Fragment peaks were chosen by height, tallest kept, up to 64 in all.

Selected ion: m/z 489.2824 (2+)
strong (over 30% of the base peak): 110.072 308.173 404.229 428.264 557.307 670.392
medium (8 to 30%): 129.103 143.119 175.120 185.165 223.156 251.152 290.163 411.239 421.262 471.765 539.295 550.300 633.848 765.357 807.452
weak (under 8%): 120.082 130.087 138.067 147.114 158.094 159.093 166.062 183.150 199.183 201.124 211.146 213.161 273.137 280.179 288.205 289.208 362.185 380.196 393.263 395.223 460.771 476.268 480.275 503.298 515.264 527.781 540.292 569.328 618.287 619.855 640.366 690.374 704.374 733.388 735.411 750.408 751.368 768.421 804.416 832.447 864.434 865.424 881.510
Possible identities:
1. GLHIEPGVR (99%)
Chemical formula: C43H72N14O12 | Theoretical neutral mass: 976.5454 Da | Mass error: +4.9 ppm | Intensity explained: 77% | Cleavages seen: 7 of 8 | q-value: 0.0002 | Source protein: Methionine biosynthesis MetW (DEACI_0197, A0A8S0WVG6) | Location: 268-276 | Protein's organism: Acididesulfobacillus acetoxydans
Annotated peaks:
H immonium	110.072
a2	143.119
y1-NH3	158.094
y1	175.120
internal LH-CO	223.156
internal LH	251.152
a3	280.179
b3-H2O	290.163
b3	308.173
internal HIE-H2O	362.185
internal HIE	380.196
a4	393.263
y7-H2O++	395.223
y7++	404.229
y4-NH3	411.239
b4	421.262
y4	428.264
y8++	460.771
precursor-H2O++	480.275
y5-H2O	539.295
b5	550.300
y5	557.307
y6	670.392
b7	704.374
y7	807.452

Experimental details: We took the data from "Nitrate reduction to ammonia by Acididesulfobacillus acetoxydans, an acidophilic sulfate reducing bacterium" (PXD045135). Sampled organism(s): Acididesulfobacillus acetoxydans. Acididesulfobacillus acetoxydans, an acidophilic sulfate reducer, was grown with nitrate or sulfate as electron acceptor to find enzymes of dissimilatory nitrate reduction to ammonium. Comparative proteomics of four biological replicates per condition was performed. Sample details: strain: DSM 29876; material: cells; medium: anoxic basal medium with glycerol and yeast extract; time: mid-exponential phase; treatment: sulfate as electron acceptor (20 mM sulfate). The sample was digested using trypsin. Spectra were acquired by HCD fragmentation; the instrument was Orbitrap Exploris 480.